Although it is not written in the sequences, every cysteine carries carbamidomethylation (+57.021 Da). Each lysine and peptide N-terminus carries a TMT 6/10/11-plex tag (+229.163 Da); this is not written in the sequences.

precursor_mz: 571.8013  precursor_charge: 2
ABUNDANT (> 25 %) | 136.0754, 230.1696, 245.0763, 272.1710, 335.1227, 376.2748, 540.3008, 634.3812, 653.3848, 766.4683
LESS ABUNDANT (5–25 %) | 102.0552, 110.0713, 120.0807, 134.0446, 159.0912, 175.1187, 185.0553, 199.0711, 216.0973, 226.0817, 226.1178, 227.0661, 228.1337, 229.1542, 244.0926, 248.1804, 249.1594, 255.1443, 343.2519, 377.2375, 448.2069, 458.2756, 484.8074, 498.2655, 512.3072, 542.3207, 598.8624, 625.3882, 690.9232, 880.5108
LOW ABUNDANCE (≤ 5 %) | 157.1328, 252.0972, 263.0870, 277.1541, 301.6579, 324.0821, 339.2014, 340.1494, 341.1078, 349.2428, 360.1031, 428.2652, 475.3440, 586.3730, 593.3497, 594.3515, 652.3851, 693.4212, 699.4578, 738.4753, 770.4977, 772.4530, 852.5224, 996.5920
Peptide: FYLLNED
Certainty: near certain, 98%
Modified residues: only the fixed ones
Formula: C51[13C]4H80N9[15N]O16
Calculated mass: 1141.5858 Da
Matched intensity: 59%
Organism: Oceanidesulfovibrio marinus
Measured neutral mass: 1141.588 Da
Order not shown by the fragments: none
Marked peaks: 102.06 E immonium, 120.08 F immonium, 134.04 y1, 136.08 Y immonium, 216.10 internal NE-CO, 226.08 internal NE-H2O, 228.13 internal LN, 230.17 cleaved tag, 244.09 internal NE, 245.08 y2-H2O, 249.16 internal YL-CO, 263.09 y2, 277.15 internal YL, 349.24 a1, 360.10 y3-NH3, 377.24 b1, 512.31 a2, 540.30 b2, 625.39 a3, 653.38 b3, 738.48 a4, 766.47 b4, 880.51 b5

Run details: Source species: Oceanidesulfovibrio marinus. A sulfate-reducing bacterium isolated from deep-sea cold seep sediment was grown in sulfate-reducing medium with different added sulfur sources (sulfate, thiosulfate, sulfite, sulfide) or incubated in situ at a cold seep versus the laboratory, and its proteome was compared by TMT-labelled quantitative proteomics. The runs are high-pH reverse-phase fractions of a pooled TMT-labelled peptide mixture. Conditions of this sample: run type: fraction series; strain: CS1; material: cells. Enzymatic digestion was performed using trypsin. The measurements used Q Exactive Plus as the mass spectrometer and HCD for fragmentation.